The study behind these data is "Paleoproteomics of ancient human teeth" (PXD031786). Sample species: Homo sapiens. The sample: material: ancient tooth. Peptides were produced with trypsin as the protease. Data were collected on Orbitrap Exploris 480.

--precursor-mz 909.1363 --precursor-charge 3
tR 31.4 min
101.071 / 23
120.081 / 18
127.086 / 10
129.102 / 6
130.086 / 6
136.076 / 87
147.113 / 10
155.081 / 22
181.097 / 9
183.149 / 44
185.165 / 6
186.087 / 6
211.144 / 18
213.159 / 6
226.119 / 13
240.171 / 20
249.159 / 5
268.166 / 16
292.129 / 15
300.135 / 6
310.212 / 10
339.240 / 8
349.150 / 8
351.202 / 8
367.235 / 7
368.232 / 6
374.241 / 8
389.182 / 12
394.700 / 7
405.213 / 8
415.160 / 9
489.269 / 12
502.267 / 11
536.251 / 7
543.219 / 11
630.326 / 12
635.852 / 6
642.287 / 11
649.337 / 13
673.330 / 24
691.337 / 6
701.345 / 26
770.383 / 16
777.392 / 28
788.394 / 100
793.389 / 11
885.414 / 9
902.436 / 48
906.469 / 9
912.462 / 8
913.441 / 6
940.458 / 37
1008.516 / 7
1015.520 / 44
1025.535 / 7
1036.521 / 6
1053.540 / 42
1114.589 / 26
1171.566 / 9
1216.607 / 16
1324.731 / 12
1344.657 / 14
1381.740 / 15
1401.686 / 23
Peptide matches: {"FPQYLQYLYQGPIVLNPW[Oxidation]DQVK": "favoured, 80%", "FPQYLQYLYQGPIVLNP[Oxidation]WDQVK": "outside chance, 5%"}
The fragments leave the site open.
From protein: Alpha-S2-casein (CSN1S2, P02663)
Neutral mass: 2724.387 Da
Labelled peaks (first sequence): {"y1": 147.11, "y3": 374.24, "y4": 489.27, "y5": 691.34, "y6": 788.39, "y6^2": 394.70, "y7": 902.44, "y8": 1015.52, "y9": 1114.59, "y11": 1324.73, "y12": 1381.74, "b4": 536.25, "b5": 649.34, "b6": 777.39, "b7": 940.46, "b8": 1053.54, "b9": 1216.61, "b10": 1344.66, "b11": 1401.69, "y1-H2O": 129.10, "y1-NH3": 130.09, "y5-H2O": 673.33, "y6-H2O": 770.38, "y7-NH3": 885.41, "b8-NH3": 1036.52, "a7": 912.46, "internal GP-CO": 127.09, "internal GP": 155.08, "internal PI-CO": 183.15, "internal IV-CO": 185.17, "internal QG": 186.09, "internal PI": 211.14, "internal IV": 213.16, "internal PQ": 226.12, "internal GPI": 268.17, "internal QY": 292.13, "internal PW[Oxidation]": 300.14, "internal PIV": 310.21, "internal YQG": 349.15, "internal GPIV": 367.24, "internal PQY": 389.18, "internal QYL": 405.21, "internal PW[Oxidation]D": 415.16, "internal PQYL": 502.27, "internal PW[Oxidation]DQ": 543.22, "internal PQYLQ": 630.33, "internal PW[Oxidation]DQV": 642.29, "internal PQYLQY": 793.39, "imm Q": 101.07, "imm F": 120.08, "imm Y": 136.08}